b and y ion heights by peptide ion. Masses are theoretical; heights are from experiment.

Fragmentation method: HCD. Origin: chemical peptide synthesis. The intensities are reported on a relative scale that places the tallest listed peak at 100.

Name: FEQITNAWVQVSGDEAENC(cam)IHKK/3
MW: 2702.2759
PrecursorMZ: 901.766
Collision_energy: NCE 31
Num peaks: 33
147.113 9 y1
275.208 13 y2
277.118 56 b2
343.194 8 y5++
400.216 8 y6++
405.177 100 b3
412.267 25 y3
500.256 4 y8++
518.261 11 b4
525.351 6 y4
650.801 10 y11++
685.381 13 y5
694.317 18 y12++
743.851 13 y13++
804.389 19 b7
807.881 27 y14++
857.415 36 y15++
928.467 15 y7
950.455 31 y16++
985.973 19 y17++
999.504 23 y8
1042.995 28 y18++
1093.518 70 y19++
1128.547 18 y9
1150.060 25 y20++
1214.090 10 y21++
1243.574 14 y10
1279.092 5 b22++
1300.595 32 y11
1387.627 78 y12
1486.695 36 y13
1614.754 23 y14
1713.823 12 y15

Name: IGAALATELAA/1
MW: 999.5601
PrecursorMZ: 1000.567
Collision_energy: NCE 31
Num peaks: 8
171.113 7 b2
242.150 23 b3
313.187 100 b4
426.271 54 b5
497.308 39 b6
598.356 15 b7
727.398 96 b8
840.483 26 b9

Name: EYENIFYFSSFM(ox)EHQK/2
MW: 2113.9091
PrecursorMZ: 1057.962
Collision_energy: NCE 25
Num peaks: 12
536.199 29 b4
649.283 37 b5
796.351 12 b6
847.388 20 y13++
911.909 11 y14++
922.409 24 y7
959.415 10 b7
1009.441 67 y8
1156.509 64 y9
1319.573 79 y10
1466.641 100 y11
1579.725 8 y12

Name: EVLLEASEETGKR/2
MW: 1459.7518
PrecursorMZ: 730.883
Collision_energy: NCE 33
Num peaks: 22
175.119 20 y1
229.118 100 b2
303.214 2 y2
342.202 69 b3
360.235 7 y3
403.704 2 y7++
439.222 5 y8++
455.286 11 b4
461.283 16 y4
503.744 12 y9++
560.286 24 y10++
584.329 5 b5
590.326 14 y5
616.828 34 y11++
655.366 2 b6
666.362 3 y12++
719.368 17 y6
806.400 51 y7
877.437 82 y8
1006.480 94 y9
1119.564 48 y10
1232.648 20 y11

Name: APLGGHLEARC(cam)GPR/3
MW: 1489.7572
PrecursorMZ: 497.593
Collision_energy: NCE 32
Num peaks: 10
169.097 11 b2
282.181 1 b3
358.685 9 y6++
423.206 1 y7++
479.748 3 y8++
548.277 4 y9++
576.788 8 y10++
605.299 100 y11++
661.841 86 y12++
710.367 13 y13++

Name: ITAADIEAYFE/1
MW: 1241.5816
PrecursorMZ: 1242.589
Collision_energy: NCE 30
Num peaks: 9
215.139 20 b2
286.176 7 b3
295.129 16 y2
357.213 15 b4
458.192 8 y3
472.240 100 b5
585.324 18 b6
714.367 18 b7
785.404 29 b8

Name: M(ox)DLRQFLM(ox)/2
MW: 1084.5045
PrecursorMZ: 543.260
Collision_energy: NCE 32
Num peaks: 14
166.053 100 y1
263.070 8 b2
279.137 29 y2
330.660 10 b5++
376.154 4 b3
404.195 6 b6++
426.206 2 y3
532.255 7 b4
660.313 22 b5
710.365 14 y5
807.382 47 b6
823.449 11 y6
920.466 33 b7
938.476 8 y7

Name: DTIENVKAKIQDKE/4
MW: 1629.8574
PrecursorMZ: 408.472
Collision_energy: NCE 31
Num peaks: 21
148.060 34 y1
217.082 27 b2
276.155 20 y2
316.666 9 y5++
380.714 9 y6++
391.182 13 y3
391.559 11 y10+++
416.232 19 y7++
434.574 67 y11+++
472.268 74 y12+++
480.280 40 y8++
495.275 4 b13+++
505.951 3 y13+++
519.241 16 y4
529.814 26 y9++
586.835 76 y10++
632.325 21 y5
651.357 100 y11++
760.420 9 y6
831.457 18 y7
959.552 17 y8

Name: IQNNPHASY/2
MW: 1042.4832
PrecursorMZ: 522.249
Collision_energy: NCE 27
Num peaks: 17
182.081 10 y1
242.150 50 b2
269.113 9 y2
352.677 3 b6++
356.193 6 b3
388.196 4 b7++
431.712 5 b8++
465.707 22 y8++
470.236 6 b4
477.209 9 y4
574.262 38 y5
688.305 9 y6
704.347 5 b6
775.385 4 b7
802.348 100 y7
862.417 3 b8
930.406 22 y8

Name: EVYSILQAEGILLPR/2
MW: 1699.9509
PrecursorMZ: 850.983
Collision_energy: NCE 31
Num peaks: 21
175.119 7 y1
229.118 27 b2
272.172 53 y2
385.256 27 y3
392.182 10 b3
479.214 12 b4
498.340 20 y4
592.298 5 b5
611.424 5 y5
668.445 37 y6
705.382 4 b6
797.488 33 y7
833.440 2 b7
868.525 60 y8
904.477 3 b8
996.584 70 y9
1090.542 1 b10
1109.668 100 y10
1222.752 16 y11
1309.784 22 y12
1472.847 9 y13

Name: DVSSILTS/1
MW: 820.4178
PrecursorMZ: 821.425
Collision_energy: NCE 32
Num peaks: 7
207.098 9 y2
215.103 100 b2
302.135 24 b3
389.167 29 b4
502.251 16 b5
615.335 6 b6
716.383 5 b7

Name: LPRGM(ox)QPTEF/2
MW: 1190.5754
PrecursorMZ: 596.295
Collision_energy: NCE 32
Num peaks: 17
166.086 34 y1
211.144 2 b2
295.129 7 y2
350.184 18 b6++
367.245 4 b3
396.177 3 y3
398.710 7 b7++
449.234 13 b8++
493.229 27 y4
513.755 10 b9++
539.753 2 y9++
571.302 16 b5
699.361 100 b6
897.461 22 b8
981.446 3 y8
1026.504 18 b9
1078.499 6 y9

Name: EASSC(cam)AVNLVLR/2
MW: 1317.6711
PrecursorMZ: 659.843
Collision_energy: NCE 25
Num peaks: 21
175.119 28 y1
201.087 20 b2
288.119 7 b3
288.203 40 y2
375.151 4 b4
387.271 31 y3
472.771 32 y8++
500.355 27 y4
516.287 18 y9++
535.182 6 b5
559.803 29 y10++
595.322 9 y11++
606.219 7 b6
614.398 83 y5
705.287 5 b7
713.467 100 y6
784.504 94 y7
932.414 6 b9
944.535 72 y8
1031.567 33 y9
1118.599 34 y10

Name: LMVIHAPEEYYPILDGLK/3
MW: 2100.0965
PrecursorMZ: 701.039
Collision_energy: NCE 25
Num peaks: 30
147.113 4 y1
245.132 8 b2
260.197 1 y2
317.218 4 y3
344.200 2 b3
378.237 39 y7++
432.245 3 y4
459.768 12 y8++
510.763 9 b9++
545.329 6 y5
592.294 12 b10++
594.343 3 b5
658.413 6 y6
665.380 11 b6
670.343 2 y11++
673.826 3 b11++
755.466 100 y7
822.917 4 y14++
879.459 4 y15++
891.476 3 b8
918.529 14 y8
921.461 2 b16++
928.993 18 y16++
994.514 6 y17++
1020.518 16 b9
1081.593 5 y9
1183.582 35 b10
1346.645 11 b11
1436.731 3 y12
1507.768 1 y13